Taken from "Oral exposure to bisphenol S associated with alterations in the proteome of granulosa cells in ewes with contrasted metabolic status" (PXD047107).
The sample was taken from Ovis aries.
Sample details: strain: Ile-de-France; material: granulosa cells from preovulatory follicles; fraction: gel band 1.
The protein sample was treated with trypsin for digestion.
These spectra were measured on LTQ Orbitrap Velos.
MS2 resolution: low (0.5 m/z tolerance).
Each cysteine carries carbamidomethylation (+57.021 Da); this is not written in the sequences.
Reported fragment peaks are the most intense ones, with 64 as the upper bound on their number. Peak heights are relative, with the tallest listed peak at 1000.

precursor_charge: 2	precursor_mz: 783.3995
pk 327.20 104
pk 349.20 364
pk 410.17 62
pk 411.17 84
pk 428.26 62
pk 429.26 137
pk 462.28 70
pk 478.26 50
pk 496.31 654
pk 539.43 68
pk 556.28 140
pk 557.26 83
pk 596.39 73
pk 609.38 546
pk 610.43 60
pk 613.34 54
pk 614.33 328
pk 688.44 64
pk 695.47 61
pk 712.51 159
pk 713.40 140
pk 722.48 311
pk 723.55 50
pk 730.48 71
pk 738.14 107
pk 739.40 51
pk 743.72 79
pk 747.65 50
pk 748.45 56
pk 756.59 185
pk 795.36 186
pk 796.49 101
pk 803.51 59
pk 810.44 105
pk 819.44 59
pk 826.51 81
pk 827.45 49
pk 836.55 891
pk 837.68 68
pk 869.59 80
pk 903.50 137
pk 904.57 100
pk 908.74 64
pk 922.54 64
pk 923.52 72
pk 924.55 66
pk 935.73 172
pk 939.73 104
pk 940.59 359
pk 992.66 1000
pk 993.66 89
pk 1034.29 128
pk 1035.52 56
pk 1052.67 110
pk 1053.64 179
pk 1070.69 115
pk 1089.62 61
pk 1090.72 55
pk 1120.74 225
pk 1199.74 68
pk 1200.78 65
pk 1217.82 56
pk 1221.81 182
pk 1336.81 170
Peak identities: {"y(9)": 992.66, "y(7)": 836.55, "y(4)": 496.31, "y(5)": 609.38, "y(3)": 349.20, "b(9)-NH3": 940.59, "b(6)-NH3": 614.33, "y(6)": 722.48, "y(10)": 1120.74, "y(11)": 1221.81, "b(10)-NH3": 1053.64, "y(8)": 935.73, "y(12)": 1336.81, "b(7)-H2O": 712.51, "b(5)-H2O": 556.28, "b(4)-NH3": 429.26, "b(10)": 1070.69, "b(10)-H2O": 1052.67, "b(3)-H2O": 327.20, "y(9) isotope": 993.66, "b(8)-H2O": 826.51, "b(7)": 730.48, "y(7) isotope": 837.68, "b(11)-H2O": 1199.74, "b(4)-H2O": 428.26, "y(5) isotope": 610.43, "y(7)-NH3": 819.44, "b(11)": 1217.82, "b(6)-H2O": 613.34, "y(6) isotope": 723.55, "y(4)-H2O": 478.26}
Proposed sequence: QTDTQGVNLLFSSR
Reliability: almost certain
Calculated monoisotopic mass: 1564.7845 Da
Matched intensity: 71%
Cleavages seen: 10 of 13
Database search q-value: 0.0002
Observed mass: 1564.784 Da
Order taken from the database: Q1-T2, S12-R14